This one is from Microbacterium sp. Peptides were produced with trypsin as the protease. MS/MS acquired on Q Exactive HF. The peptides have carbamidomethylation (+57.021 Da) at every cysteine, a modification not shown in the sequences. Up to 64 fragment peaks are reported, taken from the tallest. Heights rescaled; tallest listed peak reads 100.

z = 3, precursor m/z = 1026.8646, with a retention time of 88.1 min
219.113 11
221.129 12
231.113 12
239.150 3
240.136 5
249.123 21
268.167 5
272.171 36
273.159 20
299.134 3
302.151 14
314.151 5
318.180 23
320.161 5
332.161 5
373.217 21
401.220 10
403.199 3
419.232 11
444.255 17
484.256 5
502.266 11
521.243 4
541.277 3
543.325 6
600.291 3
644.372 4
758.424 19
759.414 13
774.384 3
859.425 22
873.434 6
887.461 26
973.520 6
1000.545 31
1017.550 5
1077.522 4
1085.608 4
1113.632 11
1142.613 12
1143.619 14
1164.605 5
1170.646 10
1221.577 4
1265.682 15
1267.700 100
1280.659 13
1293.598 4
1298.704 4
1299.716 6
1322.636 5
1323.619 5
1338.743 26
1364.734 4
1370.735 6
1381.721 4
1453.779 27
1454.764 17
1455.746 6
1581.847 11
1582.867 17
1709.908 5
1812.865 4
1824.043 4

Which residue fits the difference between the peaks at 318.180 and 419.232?
The interval measures 101.052 and matches threonine (T), residue mass 101.048.

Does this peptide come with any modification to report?
Negative.

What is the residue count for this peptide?
It contains 30 residues.

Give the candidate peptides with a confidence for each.
  VAFTTGGTGFTTDLQKDAPGLLENTVATPR 99%

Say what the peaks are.
| m/z | ion |
|---|---|
| 1267.700 | y12 |
| 272.171 | y2 |
| 1000.545 | y9 |
| 1453.779 | y14 |
| 1338.743 | y13 |
| 887.461 | y8 |
| 318.180 | b3 |
| 249.123 | int FT |
| 373.217 | y3 |
| 758.424 | y7 |
| 1454.764 | y28²⁺ |
| 444.255 | y4 |
| 302.151 | int AFT-H2O |
| 231.113 | int FT-H2O |
| 221.129 | int FT-CO |
| 1113.632 | y10 |
| 419.232 | b4 |
| 502.266 | b5-H2O |
| 1581.847 | y15 |
| 219.113 | int AF |
| 401.220 | b4-H2O |
| 1170.646 | y11 |
| 543.325 | y5 |
| 1709.908 | y16 |
| 320.161 | int AFT |
| 268.167 | int PGL |
| 644.372 | y6 |
| 774.384 | b9-H2O |

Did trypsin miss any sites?
1, located after K16.

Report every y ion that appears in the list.
y2, y3, y4, y5, y6, y7, y8, y9, y10, y11, y12, y13, y14, y15, y16 and y28.